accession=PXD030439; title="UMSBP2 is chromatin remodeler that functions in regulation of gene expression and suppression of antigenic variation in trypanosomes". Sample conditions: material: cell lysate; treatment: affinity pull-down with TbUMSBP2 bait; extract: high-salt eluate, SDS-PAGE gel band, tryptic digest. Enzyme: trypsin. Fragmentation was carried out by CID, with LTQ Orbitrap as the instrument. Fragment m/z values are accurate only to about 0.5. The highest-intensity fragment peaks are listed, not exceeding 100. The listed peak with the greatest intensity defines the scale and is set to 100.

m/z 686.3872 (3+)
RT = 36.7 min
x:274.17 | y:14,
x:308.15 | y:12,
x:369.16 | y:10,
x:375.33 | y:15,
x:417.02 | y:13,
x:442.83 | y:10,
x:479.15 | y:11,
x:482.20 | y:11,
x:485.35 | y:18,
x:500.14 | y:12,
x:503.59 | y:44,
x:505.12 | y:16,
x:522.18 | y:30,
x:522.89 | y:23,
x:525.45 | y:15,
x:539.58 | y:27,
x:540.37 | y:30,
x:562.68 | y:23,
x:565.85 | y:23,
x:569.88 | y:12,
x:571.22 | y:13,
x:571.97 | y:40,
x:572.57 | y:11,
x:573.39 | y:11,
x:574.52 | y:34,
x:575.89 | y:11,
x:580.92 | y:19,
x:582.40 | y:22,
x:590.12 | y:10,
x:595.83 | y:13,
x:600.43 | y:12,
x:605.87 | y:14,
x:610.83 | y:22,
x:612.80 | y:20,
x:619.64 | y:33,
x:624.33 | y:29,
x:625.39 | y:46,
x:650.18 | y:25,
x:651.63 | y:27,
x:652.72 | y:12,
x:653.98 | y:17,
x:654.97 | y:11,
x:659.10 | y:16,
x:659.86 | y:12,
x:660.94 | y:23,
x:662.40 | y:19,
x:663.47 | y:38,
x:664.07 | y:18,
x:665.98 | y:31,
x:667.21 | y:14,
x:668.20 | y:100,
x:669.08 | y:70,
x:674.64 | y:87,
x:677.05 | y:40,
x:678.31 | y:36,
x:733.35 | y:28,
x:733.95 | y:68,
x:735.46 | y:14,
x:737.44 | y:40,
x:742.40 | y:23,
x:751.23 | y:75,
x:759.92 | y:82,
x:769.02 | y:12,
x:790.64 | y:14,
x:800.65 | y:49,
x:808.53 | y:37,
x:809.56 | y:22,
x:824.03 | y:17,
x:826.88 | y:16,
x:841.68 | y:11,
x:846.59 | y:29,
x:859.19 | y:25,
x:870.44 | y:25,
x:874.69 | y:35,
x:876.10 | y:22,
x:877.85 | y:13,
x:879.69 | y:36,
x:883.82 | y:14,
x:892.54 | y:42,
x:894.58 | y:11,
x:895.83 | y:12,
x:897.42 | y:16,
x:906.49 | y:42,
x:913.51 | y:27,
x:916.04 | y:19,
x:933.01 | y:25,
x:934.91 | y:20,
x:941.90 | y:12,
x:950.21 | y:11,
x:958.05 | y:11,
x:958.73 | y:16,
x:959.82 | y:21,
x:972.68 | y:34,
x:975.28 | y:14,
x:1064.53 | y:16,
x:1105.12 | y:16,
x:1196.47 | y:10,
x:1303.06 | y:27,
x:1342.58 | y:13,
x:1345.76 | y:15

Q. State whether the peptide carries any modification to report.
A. Modifications to report: none.

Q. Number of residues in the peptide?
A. Number of residues: 19.

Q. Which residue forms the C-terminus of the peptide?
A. R = arginine.

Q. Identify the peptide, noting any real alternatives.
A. QVIVVPVSLENAAYAQTVR, 0.99

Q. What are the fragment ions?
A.
- y14++, 759.92
- b12++, 625.39
- y4, 503.59
- b17++, 892.54
- y6, 737.44
- y7, 808.53
- y8, 879.69
- y5, 574.52
- b5, 539.58
- y16++, 859.19
- b13++, 660.94
- y3, 375.33
- y2, 274.17
- b11++, 590.12